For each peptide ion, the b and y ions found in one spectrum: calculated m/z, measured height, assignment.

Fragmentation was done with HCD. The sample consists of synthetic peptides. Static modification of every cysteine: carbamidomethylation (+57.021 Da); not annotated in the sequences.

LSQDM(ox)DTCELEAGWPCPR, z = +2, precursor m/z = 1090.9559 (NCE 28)
175.1190 1 y1
201.1234 1 b2
272.1717 13 y2
432.2024 3 y3
444.2089 4 b4
529.2551 100 y4
591.2443 2 b5
706.2712 6 b6
715.3344 14 y5
772.3559 34 y6
807.3189 4 b7
843.3930 32 y7
967.3495 1 b8
972.4356 24 y8
990.8979 4 y16^2
1034.4139 2 y17^2
1085.5197 13 y9
1096.3922 5 b9
1209.4762 4 b10
1214.5623 7 y10
1338.5188 4 b11
1374.5929 10 y11
1409.5559 3 b12
1466.5774 2 b13
1475.6406 6 y12
1590.6675 4 y13
1652.6567 3 b14
1852.7299 1 y15

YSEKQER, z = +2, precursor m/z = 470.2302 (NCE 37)
175.1190 68 y1
280.6612 7 y4^2
304.1616 12 y2
388.6985 48 y6^2
432.2201 60 y3
560.3151 67 y4
689.3577 63 y5
776.3897 100 y6

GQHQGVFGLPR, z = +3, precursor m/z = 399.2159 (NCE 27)
136.5895 2 y2^2
175.1190 5 y1
186.0873 3 b2
193.1315 1 y3^2
254.6168 1 b5^2
272.1717 33 y2
295.1765 18 y5^2
304.1510 1 b6^2
323.1462 5 b3
377.6852 1 b7^2
385.2558 12 y3
406.1959 1 b8^2
442.2773 100 y4
451.2048 5 b4
505.7802 2 y9^2
508.2263 15 b5
589.3456 77 y5
607.2947 22 b6
688.4141 1 y6
745.4355 1 y7
754.3631 1 b7
811.3846 3 b8
873.4941 1 y8